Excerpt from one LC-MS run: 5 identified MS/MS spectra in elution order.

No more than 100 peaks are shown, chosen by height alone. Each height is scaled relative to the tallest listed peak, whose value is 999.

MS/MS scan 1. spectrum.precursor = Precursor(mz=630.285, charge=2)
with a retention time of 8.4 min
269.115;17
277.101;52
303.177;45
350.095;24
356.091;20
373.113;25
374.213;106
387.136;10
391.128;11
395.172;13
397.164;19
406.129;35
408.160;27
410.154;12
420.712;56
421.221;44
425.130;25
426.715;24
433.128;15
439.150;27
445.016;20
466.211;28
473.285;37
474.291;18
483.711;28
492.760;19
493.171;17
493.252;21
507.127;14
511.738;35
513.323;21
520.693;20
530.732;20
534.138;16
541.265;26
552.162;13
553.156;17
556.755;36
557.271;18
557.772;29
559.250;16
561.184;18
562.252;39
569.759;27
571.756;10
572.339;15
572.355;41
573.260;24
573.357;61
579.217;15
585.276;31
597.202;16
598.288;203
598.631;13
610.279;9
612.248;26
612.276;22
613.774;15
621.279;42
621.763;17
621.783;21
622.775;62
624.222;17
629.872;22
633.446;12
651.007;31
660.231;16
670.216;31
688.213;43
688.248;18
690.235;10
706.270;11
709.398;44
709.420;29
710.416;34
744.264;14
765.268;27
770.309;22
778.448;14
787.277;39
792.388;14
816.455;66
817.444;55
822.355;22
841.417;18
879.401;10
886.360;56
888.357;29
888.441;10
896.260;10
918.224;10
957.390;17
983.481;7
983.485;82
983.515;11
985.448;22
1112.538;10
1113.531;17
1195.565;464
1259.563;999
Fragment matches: [(303.177, "y2 +QR"), (374.213, "y3 +A"), (473.285, "y4 +V"), (572.355, "y5 +V"), (709.420, "y6 +H"), (983.485, "y8 +NC[+57.0215]"), (1112.538, "y9 +E"), (556.755, "y9^2"), (391.128, "b3 +M[+15.9949]EN"), (688.213, "b5 +C[+57.0215]H"), (787.277, "b6 +V"), (886.360, "b7 +V"), (957.390, "b8 +A"), (426.715, "y7-17^2"), (373.113, "b3-18"), (534.138, "b4-17"), (624.222, "b5-64"), (670.216, "b5-18"), (822.355, "b7-64"), (598.288, "precursor-64^2"), (621.279, "precursor-18^2"), (621.763, "precursor-17^2"), (1259.563, "precursor"), (474.291, "y4 iso1"), (621.783, "precursor-18^2 iso1")]
Proposed peptides:
  M[+15.9949]ENC[+57.0215]HVVAQR (high, 99%)
Mods: oxidation on M1 and carbamidomethylation on C4
Monoisotopic mass: 1258.5547 Da
Bond coverage: 8 of 9
From protein: Large ribosomal subunit protein uL3 (rplC, Q57CQ8)
Location: 30-39
Taxon: Brucella abortus

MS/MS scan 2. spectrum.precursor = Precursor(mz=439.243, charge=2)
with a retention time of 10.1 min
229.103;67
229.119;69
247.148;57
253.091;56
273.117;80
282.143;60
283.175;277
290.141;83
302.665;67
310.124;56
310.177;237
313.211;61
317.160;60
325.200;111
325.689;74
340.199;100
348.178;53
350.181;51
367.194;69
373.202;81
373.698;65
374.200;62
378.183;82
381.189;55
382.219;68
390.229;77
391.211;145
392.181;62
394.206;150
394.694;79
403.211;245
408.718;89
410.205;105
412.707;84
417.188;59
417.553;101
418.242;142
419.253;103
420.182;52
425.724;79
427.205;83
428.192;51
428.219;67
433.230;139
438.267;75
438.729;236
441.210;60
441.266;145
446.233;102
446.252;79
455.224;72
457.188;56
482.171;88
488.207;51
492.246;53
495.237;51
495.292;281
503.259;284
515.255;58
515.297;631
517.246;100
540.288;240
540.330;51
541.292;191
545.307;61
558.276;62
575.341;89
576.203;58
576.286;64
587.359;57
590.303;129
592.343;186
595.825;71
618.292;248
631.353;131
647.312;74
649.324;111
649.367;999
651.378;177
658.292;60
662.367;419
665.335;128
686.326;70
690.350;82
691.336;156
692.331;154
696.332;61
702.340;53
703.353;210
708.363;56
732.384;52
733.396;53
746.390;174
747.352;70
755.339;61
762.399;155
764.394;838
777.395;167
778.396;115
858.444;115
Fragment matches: [(310.177, "y2 +YK"), (495.292, "y4 +GK"), (592.343, "y5 +P"), (649.367, "y6 +G"), (764.394, "y7 +D"), (229.119, "b2 +LD"), (746.390, "y7-18"), (373.698, "y7-18^2"), (283.175, "int(PGK)"), (340.199, "int(GPGK)"), (374.200, "y7-18^2 iso1")]
Proposed peptides:
  LDGPGKYK (high, 98%)
Mods: none
Monoisotopic mass: 876.4705 Da
Bond coverage: 5 of 7
From protein: UPF0423 protein BruAb2_0820 (BruAb2_0820, Q577H1)
Location: 125-132
Taxon: Brucella abortus

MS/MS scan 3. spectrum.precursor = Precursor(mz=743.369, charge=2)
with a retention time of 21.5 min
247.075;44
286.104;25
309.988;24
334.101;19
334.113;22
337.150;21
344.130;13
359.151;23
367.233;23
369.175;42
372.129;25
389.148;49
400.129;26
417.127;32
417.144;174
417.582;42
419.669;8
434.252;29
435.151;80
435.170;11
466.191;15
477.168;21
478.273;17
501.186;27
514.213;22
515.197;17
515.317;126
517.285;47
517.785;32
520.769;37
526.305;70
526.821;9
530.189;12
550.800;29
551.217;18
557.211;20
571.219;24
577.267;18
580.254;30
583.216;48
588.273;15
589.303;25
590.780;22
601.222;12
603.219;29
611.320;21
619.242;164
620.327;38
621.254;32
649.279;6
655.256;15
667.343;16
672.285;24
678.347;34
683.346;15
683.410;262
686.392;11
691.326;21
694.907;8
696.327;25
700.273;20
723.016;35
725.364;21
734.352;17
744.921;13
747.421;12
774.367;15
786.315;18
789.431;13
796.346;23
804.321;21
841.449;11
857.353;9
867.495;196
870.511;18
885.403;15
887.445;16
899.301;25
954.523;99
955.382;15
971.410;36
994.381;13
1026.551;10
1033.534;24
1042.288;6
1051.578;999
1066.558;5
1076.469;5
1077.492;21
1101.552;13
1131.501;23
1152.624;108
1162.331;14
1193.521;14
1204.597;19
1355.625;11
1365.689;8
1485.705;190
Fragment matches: [(515.317, "y5"), (683.410, "y7 +PA"), (867.495, "y9 +PS"), (434.252, "y9^2"), (954.523, "y10 +S"), (1051.578, "y11 +P"), (1152.624, "y12 +T"), (620.327, "y13^2 +S"), (247.075, "b2 +MD"), (334.101, "b3 +S"), (435.151, "b4 +T"), (619.242, "b6 +PS"), (971.410, "b10"), (517.285, "y11-18^2"), (611.320, "y13-18^2"), (417.144, "b4-18"), (601.222, "b6-18"), (734.352, "precursor-18^2"), (369.175, "int(PSPS)"), (517.785, "y11-18^2 iso1")]
Proposed peptides:
  MDSTPSPSPAPASIK (high, 99%)
Mods: none
Monoisotopic mass: 1484.7181 Da
Bond coverage: 7 of 14
From protein: SIS domain protein (BruAb2_0518, Q578J7)
Location: 1-15
Taxon: Brucella abortus

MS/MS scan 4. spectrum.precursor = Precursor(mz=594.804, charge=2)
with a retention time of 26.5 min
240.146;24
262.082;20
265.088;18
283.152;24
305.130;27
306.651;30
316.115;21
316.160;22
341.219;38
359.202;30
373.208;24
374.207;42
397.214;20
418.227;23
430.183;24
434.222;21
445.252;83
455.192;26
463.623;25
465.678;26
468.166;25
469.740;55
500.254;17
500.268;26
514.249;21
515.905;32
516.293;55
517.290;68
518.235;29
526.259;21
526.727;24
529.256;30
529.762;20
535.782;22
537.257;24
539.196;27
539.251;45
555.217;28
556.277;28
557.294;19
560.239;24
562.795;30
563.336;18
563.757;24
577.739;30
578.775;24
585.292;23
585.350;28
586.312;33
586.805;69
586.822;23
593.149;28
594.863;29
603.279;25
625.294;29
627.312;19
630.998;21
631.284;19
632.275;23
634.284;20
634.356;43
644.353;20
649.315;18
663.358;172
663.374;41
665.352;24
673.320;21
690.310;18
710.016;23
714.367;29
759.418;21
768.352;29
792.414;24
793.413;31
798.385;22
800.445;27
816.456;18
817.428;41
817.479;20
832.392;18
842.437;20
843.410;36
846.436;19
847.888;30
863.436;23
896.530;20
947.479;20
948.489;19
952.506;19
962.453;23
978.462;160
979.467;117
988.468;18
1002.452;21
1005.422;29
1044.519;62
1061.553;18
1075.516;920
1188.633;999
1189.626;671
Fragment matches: [(445.252, "y5"), (516.293, "y6 +A"), (663.358, "y7 +F"), (792.414, "y8 +E"), (863.436, "y9 +A"), (978.462, "y10 +D"), (1075.516, "y11 +P"), (397.214, "b4"), (526.259, "b5 +E"), (673.320, "b6 +F"), (529.256, "y11-18^2"), (316.115, "int(DAE)"), (560.239, "int(PDAEF)"), (529.762, "y11-18^2 iso1"), (979.467, "y10 iso1")]
Proposed peptides:
  IPDAEFAAAGAR (high, 99%)
Mods: none
Monoisotopic mass: 1187.5935 Da
Bond coverage: 7 of 11
From protein: NAD(P) transhydrogenase subunit alpha part 1 (pntA, Q579I9)
Location: 47-58
Taxon: Brucella abortus

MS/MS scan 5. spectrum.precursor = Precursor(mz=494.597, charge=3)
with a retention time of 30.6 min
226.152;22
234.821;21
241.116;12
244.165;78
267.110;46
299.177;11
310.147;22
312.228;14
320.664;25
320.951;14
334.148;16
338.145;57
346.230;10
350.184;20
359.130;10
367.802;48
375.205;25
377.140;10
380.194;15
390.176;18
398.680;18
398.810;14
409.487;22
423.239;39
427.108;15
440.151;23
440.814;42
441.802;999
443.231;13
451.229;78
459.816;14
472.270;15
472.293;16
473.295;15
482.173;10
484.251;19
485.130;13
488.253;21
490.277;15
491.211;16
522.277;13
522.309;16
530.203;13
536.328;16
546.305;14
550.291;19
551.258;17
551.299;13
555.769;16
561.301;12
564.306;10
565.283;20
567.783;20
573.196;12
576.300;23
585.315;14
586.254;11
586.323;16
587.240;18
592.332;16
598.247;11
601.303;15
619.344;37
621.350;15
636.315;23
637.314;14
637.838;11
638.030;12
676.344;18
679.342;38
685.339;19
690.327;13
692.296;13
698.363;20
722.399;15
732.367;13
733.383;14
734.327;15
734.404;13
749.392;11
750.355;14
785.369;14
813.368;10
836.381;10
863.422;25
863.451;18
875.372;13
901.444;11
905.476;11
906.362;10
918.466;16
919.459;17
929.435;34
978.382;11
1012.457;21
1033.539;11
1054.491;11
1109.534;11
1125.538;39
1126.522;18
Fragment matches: [(244.165, "y2 +PK"), (472.270, "y4 +DI"), (619.344, "y5 +F"), (733.383, "y6 +N"), (918.466, "y8 +AN"), (451.229, "b4"), (564.306, "b5 +I"), (749.392, "b7 +AN"), (375.205, "b7^2"), (863.451, "b8 +N"), (1125.538, "b10 +FD"), (901.444, "y8-17"), (576.300, "y10-17^2"), (676.344, "y12-17^2"), (546.305, "b5-18"), (732.367, "b7-17")]
Proposed peptides:
  LAEHIANNFDIPK (fairly high, 90%)
Mods: none
Monoisotopic mass: 1480.7674 Da
Bond coverage: 7 of 12
From protein: Choloylglycine hydrolase family protein (BruAb1_1463, Q57C43)
Location: 289-301
Taxon: Brucella abortus

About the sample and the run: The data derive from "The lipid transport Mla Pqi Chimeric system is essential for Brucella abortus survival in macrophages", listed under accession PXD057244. The sample material stems from Brucella abortus. Experimental condition: material: cell lysate; extract: Strep-tag affinity pull-down of MpcA (MagStrep XT beads). Proteins were subjected to digestion with trypsin. Spectrometer: timsTOF Pro.